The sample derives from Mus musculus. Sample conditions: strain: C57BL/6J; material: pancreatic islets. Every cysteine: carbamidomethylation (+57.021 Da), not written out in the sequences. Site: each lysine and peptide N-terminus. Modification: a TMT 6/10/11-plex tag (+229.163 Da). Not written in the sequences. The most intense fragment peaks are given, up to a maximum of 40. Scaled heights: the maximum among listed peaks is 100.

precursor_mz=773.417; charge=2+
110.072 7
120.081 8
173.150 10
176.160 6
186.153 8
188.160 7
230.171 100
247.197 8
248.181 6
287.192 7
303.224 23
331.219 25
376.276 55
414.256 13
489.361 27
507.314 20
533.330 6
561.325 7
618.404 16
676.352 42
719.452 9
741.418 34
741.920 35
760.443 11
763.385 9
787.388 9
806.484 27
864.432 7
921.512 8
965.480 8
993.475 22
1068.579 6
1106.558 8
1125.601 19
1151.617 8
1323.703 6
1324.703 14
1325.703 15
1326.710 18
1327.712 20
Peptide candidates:
#1 TM[Oxidation]FN[Deamidated]STEIK - 99%
PTMs: oxidation on M2 and deamidation on N4 | Theoretical neutral mass: 1544.8162 Da | Cleavages seen: 8 of 8 | Species: Mus musculus | Observed mass: 1544.819 Da
Fragment matches:
y(1) 376.276
y(2) 489.361
y(3) 618.404
y(4) 719.452
y(5) 806.484
y(6) 921.512
y(7) 1068.579
b(1) 331.219
y(8)-64 1151.617
b(2)-64 414.256
b(3)-64 561.325
b(4)-64 676.352
b(5)-64 763.385
b(6)-64 864.432
b(7)-64 993.475
b(8)-64 1106.558
a(1) 303.224
p-64^2 741.418
F immonium 120.081
tag ion 230.171
p-64^2+i 741.920